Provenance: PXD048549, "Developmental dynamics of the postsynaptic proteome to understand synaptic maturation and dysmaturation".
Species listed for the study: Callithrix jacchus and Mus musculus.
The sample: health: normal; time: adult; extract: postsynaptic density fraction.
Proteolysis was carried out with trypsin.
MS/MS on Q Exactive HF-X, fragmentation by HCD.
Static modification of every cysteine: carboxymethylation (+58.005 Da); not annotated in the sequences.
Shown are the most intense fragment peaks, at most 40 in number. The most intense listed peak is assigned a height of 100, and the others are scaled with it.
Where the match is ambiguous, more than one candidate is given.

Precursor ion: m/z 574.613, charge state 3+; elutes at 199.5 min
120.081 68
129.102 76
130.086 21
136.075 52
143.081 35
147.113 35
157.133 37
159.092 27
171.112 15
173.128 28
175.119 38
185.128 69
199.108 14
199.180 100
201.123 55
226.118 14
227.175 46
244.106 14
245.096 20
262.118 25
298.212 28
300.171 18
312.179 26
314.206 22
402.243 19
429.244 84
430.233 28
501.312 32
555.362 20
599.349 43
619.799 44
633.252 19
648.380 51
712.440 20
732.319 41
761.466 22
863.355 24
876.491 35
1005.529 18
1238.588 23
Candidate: KDCEVVMM(+15.99)IGLPGAGK
Match probability: 85%
Elemental formula: C72H124N18O24S3; Monoisotopic mass: 1720.8198 Da; Observed mass: 1720.817 Da; Order not shown by the fragments: K1-V5, G10-L11, P12-G15
Explained peaks: y1-H2O at 129.102; y1-NH3 at 130.086; y1 at 147.113; b2-H2O at 226.118; y5 at 429.244; y9²⁺ at 430.233; y7 at 599.349; b5 at 633.252; y8 at 712.440; b6 at 732.319; b7 at 863.355